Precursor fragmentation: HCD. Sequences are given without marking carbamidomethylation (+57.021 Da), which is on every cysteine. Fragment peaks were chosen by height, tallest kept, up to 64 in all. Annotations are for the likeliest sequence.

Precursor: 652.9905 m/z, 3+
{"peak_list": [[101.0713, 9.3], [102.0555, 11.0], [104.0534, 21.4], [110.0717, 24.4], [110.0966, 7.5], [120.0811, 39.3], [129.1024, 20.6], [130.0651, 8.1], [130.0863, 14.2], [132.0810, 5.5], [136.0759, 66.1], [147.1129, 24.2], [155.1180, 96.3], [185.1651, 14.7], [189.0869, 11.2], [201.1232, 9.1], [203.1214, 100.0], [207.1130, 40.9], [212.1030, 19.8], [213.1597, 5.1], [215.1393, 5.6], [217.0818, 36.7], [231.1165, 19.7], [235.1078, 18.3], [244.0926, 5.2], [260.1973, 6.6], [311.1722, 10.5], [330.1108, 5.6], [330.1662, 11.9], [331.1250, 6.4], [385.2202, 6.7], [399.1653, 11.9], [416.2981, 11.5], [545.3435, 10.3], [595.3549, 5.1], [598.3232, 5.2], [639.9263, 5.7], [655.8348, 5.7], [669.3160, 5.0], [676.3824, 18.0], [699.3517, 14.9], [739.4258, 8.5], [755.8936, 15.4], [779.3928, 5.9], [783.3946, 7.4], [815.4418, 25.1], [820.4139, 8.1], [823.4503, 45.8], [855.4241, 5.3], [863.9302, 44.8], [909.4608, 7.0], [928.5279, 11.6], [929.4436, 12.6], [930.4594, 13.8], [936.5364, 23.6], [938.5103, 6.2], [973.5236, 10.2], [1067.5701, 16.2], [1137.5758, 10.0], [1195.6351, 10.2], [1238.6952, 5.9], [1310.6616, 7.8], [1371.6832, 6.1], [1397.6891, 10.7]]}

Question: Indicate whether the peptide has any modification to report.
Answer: No, none to report.

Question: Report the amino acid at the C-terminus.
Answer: Lysine, i.e. K.

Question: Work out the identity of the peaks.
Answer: 147.1129 -> y1 +K | 260.1973 -> y2 +I | 416.2981 -> y3 +R | 545.3435 -> y4 +E | 676.3824 -> y5 +M | 823.4503 -> y6 +F | 936.5364 -> y7 +I | 1067.5701 -> y8 +M | 1195.6351 -> y9 +Q | 598.3232 -> y9^2+ | 1310.6616 -> y10 +D | 655.8348 -> y10^2+ | 1397.6891 -> y11 +S | 699.3517 -> y11^2+ | 755.8936 -> y12^2+ +L | 820.4139 -> y13^2+ +E | 863.9302 -> y14^2+ +S | 929.4436 -> y15^2+ +M | 231.1165 -> b2 +VM | 129.1024 -> y1-18 | 130.0863 -> y1-17 | 855.4241 -> y14-17^2+ | 203.1214 -> a2 | 189.0869 -> SE-28 internal | 201.1232 -> LS internal | 217.0818 -> SE internal | 244.0926 -> DQ internal | 330.1662 -> SEL internal | 331.1250 -> SDQ internal | 101.0713 -> Imm-Q | 102.0555 -> Imm-E | 104.0534 -> Imm-M | 120.0811 -> Imm-F

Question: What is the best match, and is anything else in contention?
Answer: {"VMSELSDQMIFMERIK": 0.99}
Likely co-fragmented peptide: AYAQIRVGNPWDPNVLYGPLHTK [z=4] - 235.1078 -> b2 | 385.2202 -> y3 | 595.3549 -> y5 | 815.4418 -> y7 | 928.5279 -> y8 | 973.5236 -> b9 | 1238.6952 -> y11 | 1371.6832 -> b12